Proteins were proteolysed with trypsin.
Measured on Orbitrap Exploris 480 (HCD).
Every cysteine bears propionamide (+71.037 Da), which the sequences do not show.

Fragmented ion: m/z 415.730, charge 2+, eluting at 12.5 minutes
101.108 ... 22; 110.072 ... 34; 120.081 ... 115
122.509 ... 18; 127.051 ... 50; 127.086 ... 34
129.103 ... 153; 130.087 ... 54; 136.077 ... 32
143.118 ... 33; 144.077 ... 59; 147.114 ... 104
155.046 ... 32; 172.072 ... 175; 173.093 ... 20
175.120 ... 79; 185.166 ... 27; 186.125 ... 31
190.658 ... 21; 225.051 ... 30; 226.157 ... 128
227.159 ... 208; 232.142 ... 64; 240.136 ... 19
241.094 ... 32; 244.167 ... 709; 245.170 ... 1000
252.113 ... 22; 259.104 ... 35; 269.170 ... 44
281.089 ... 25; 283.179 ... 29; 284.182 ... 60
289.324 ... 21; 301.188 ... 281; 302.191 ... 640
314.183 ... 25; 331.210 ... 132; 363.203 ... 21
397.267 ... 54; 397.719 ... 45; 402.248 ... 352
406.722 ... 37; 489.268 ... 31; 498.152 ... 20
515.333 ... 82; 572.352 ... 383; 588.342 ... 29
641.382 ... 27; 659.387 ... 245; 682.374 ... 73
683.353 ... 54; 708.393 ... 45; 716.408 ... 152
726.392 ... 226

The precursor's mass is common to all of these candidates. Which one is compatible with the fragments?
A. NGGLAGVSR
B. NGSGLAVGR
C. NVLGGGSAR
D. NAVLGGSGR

The answer is B.

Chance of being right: 99%
Labelled peaks: 144.077 [a2]; 155.046 [b2-NH3]; 172.072 [b2]; 175.120 [y1]; 232.142 [y2]; 241.094 [b3-H2O]; 259.104 [b3]; 314.183 [y3-NH3]; 331.210 [y3]; 402.248 [y4]; 406.722 [precursor-H2O++]; 515.333 [y5]; 572.352 [y6]; 641.382 [y7-H2O]; 659.387 [y7]; 716.408 [y8]